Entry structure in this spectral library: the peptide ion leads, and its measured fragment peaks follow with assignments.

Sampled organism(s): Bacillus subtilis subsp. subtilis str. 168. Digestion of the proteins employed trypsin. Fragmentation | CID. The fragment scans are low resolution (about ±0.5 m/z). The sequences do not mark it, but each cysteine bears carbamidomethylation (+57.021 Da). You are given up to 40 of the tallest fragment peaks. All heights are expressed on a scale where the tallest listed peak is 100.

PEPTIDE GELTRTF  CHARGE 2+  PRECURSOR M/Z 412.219
403.2/100 (prec-H2O^2)
637.4/65 (y5)
524.3/36 (y4)
486.4/28
300.1/20 (b3)
187.1/19 (b2)
319.3/10 (y5^2)
658.4/10 (b6)
480.4/9
423.3/8 (y3)
437.6/7
394.4/7
401.3/6 (b4)
373.4/6
568.4/6
504.5/6
557.4/6 (b5)
159.0/5 (a2)
395.8/5
397.8/5
462.4/5
638.4/5 (y5 isotope)
559.4/5
396.9/5
406.3/4 (y3-NH3)
487.1/4
166.1/4 (y1)
141.1/3
525.4/3 (y4 isotope)
506.4/3 (y4-H2O)
481.9/3
432.0/3
398.7/3
481.2/3
539.1/3
274.3/3
400.3/3
228.2/3
405.6/3
533.3/3
Assignment confidence: firm, 98%